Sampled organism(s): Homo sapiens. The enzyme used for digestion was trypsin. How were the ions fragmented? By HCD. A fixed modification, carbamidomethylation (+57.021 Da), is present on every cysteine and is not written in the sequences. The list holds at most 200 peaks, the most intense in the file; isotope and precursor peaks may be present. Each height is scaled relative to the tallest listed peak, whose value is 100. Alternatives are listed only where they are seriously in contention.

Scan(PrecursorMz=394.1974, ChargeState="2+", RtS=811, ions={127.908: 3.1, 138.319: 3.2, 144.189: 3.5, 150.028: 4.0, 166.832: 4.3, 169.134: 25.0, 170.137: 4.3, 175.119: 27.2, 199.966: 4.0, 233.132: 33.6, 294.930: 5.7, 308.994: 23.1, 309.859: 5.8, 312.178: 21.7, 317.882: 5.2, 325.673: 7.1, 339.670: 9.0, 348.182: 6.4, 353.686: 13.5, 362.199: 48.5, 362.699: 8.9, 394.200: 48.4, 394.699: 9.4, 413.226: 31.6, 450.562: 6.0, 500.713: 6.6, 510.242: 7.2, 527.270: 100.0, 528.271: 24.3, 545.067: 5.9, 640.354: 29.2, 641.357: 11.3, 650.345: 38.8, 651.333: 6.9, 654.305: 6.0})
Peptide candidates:
#1 M[Oxidation]LNTHR, probability 99%
Formula: C31H54N12O10S | Precursor error: -0.5 ppm | Explained intensity: 67% | Backbone bonds with an ion: 5 of 5 | Protein match: Synaptotagmin-17 (SYT17, Q9BSW7) | Location: 443-448
Assignments:
175.119 → y1
233.132 → a2
312.178 → y2
362.199 → prec-CH4SO^2+
362.699 → prec-CH4SO^2+ iso1
394.200 → prec^2+
394.699 → prec^2+ iso1
413.226 → y3
510.242 → y4-NH3
527.270 → y4
528.271 → y4 iso1
640.354 → y5
641.357 → y5 iso1